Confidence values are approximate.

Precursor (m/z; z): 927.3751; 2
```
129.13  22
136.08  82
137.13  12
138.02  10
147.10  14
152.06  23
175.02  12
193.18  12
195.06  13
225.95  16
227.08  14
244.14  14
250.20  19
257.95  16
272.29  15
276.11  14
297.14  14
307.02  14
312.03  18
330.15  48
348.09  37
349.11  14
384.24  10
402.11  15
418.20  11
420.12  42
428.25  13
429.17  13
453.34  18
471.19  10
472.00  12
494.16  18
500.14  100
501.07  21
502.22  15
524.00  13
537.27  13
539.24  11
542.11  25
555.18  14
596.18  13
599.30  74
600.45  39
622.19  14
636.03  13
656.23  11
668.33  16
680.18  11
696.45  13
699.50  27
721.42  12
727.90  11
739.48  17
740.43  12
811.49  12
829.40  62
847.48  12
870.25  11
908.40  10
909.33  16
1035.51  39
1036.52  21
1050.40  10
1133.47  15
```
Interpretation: SSQDSDTPAQAS[Phospho]PPEEK (99%)
PTMs: phosphorylation on S12 | Molecular formula: C71H113N20O36P | Monoisotopic mass: 1852.7364 Da | Bonds covered: 5 of 16 | Precursor neutral mass: 1852.736 Da | Stretches of unproven order: Q3-D4, S5-T7, P8-S12, P13-E15, E16-K17
Peak annotations: y1-H2O at 129.13, y1 or a2 at 147.10, b2 at 175.02, y2 at 276.11, b4 at 418.20, y5 at 599.30, y5 isotope at 600.45, y6-H3PO4 at 668.33, b7 at 721.42, y7-H3PO4 at 739.48, y10-H3PO4 at 1035.51, y10 at 1133.47

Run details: The sample analysed here came from Mus musculus. For these measurements the instrument was Orbitrap Fusion Lumos. Fragment m/z values are accurate only to about 0.5.